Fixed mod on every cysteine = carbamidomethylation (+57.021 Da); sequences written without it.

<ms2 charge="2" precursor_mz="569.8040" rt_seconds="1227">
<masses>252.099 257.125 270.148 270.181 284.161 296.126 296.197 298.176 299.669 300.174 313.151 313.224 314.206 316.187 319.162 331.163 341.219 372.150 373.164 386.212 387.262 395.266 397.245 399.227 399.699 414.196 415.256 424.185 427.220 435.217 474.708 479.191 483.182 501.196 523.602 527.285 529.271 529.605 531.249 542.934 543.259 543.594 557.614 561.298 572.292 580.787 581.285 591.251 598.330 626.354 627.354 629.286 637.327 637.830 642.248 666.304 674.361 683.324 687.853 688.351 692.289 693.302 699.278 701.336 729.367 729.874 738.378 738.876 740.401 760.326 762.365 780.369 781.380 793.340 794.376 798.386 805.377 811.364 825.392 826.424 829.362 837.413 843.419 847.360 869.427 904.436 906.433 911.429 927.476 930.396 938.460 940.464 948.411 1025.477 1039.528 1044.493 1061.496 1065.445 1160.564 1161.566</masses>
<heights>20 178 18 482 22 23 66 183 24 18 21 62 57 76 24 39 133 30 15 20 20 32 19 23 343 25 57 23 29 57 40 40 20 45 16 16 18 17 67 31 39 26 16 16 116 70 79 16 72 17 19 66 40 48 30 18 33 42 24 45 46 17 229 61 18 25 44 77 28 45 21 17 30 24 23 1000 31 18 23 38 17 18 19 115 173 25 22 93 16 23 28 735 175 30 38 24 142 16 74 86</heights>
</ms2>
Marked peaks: 386.212 -> y3 +NRP | 572.292 -> y4 +W | 701.336 -> y5 +E | 798.386 -> y6 +P | 399.699 -> y6(2+) | 869.427 -> y7 +A | 435.217 -> y7(2+) | 940.464 -> y8 +A | 1039.528 -> y9 +V | 270.181 -> b3 +VVA | 341.219 -> b4 +A | 683.324 -> y5-18 | 313.224 -> a4
Assignment: VVAAPEWNRP (almost certain)
Molecular formula: C52H79N15O14; Mass error: +0.3 ppm; Share of listed intensity explained: 47%; Cleavages seen: 7 of 9; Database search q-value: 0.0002; From protein: Glycine dehydrogenase (decarboxylating) (gcvP, Q1D7X2); Location: 908-917; Measured neutral mass: 1137.593 Da; Specificity: one end was not made by the enzyme; Order not shown by the fragments: N8-P10

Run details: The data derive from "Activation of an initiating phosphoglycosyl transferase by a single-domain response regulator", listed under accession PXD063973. Species: Myxococcus xanthus DK 1622. Cells grown exponentially in 1% CTT broth; whole-cell SLS lysis, trypsin digest and DIA, or biotin labelling, streptavidin pull-down and on-bead digest with DDA; nanoLC C18, Orbitrap Exploris 480, HCD. Experimental condition: strain: DK1622 background; material: cells. Proteins were subjected to digestion with trypsin. Instrument: Orbitrap Exploris 480, HCD.